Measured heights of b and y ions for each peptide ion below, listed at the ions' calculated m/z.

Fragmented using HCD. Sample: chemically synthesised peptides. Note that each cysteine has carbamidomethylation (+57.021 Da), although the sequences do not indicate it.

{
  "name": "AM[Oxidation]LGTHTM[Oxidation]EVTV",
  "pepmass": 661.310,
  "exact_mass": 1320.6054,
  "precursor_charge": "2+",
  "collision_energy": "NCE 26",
  "peaks": [[118.086, 6, "y1"], [219.080, 32, "b2"], [219.134, 100, "y2"], [318.202, 3, "y3"], [332.164, 8, "b3"], [389.185, 2, "b4"], [438.191, 4, "b8++"], [490.233, 2, "b5"], [502.712, 55, "b9++"], [552.247, 39, "b10++"], [602.770, 61, "b11++"], [627.292, 4, "b6"], [728.340, 4, "b7"], [832.387, 2, "y7"], [875.375, 7, "b8"], [990.456, 10, "y9"], [1004.418, 37, "b9"], [1103.486, 89, "b10"], [1204.534, 6, "b11"]]
}

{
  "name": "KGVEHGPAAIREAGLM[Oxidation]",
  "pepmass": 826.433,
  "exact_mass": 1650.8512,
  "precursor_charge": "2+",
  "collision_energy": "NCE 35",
  "peaks": [[166.053, 45, "y1"], [186.124, 11, "b2"], [279.137, 8, "y2"], [285.192, 25, "b3"], [336.159, 4, "y3"], [407.196, 5, "y4"], [414.235, 46, "b4"], [424.225, 5, "b9++"], [480.767, 4, "b10++"], [522.779, 1, "y10++"], [551.294, 100, "b5"], [558.817, 6, "b11++"], [608.315, 40, "b6"], [619.819, 26, "y12++"], [623.339, 11, "b12++"], [658.857, 13, "b13++"], [684.340, 5, "y13++"], [687.368, 22, "b14++"], [692.340, 9, "y6"], [705.368, 2, "b7"], [733.875, 3, "y14++"], [743.910, 42, "b15++"], [762.385, 18, "y15++"], [776.405, 8, "b8"], [805.424, 9, "y7"], [847.442, 8, "b9"], [876.461, 8, "y8"], [947.498, 2, "y9"], [960.526, 8, "b10"], [1044.551, 36, "y10"], [1101.572, 53, "y11"], [1238.631, 14, "y12"], [1367.674, 3, "y13"]]
}

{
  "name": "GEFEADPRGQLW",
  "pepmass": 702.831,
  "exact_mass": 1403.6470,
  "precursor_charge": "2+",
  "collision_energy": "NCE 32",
  "peaks": [[187.071, 12, "b2"], [205.097, 10, "y1"], [318.181, 4, "y2"], [334.140, 8, "b3"], [463.182, 5, "b4"], [659.362, 1, "y5"], [756.415, 100, "y6"], [871.442, 7, "y7"], [902.400, 2, "b8"], [942.479, 14, "y8"], [1071.522, 10, "y9"], [1087.480, 6, "b10"], [1200.564, 5, "b11"], [1218.590, 4, "y10"]]
}

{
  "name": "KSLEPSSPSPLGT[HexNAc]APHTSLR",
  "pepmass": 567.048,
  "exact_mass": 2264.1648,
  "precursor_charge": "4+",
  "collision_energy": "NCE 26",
  "peaks": [[329.218, 1, "b3"], [355.701, 2, "y6++"], [413.719, 4, "b8++"], [451.577, 75, "y11+++"], [457.235, 18, "b9++"], [458.261, 18, "b4"], [480.588, 1, "y12+++"], [505.761, 5, "b10++"], [512.939, 50, "y13+++"], [541.949, 4, "y14+++"], [543.283, 1, "y8++"], [562.303, 1, "b11++"], [571.794, 27, "y9++"], [597.304, 1, "b16+++"], [603.311, 6, "y16+++"], [628.336, 12, "y10++"], [642.346, 16, "b6"], [676.862, 100, "y11++"], [684.020, 1, "y18+++"], [710.394, 8, "y6"], [720.378, 16, "y12++"], [729.378, 73, "b7"], [768.904, 24, "y13++"], [781.432, 1, "y7"], [812.420, 4, "y14++"], [895.452, 11, "b16++"], [913.463, 47, "b9"], [1142.580, 2, "y9"]]
}

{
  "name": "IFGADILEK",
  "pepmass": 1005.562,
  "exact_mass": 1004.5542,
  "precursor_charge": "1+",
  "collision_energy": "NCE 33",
  "peaks": [[147.113, 16, "y1"], [261.160, 24, "b2"], [276.155, 19, "y2"], [318.181, 24, "b3"], [389.239, 47, "y3"], [502.324, 37, "y4"], [504.245, 100, "b5"], [617.329, 61, "b6"], [688.388, 8, "y6"], [730.413, 13, "b7"], [745.409, 27, "y7"], [859.456, 7, "b8"], [892.477, 14, "y8"]]
}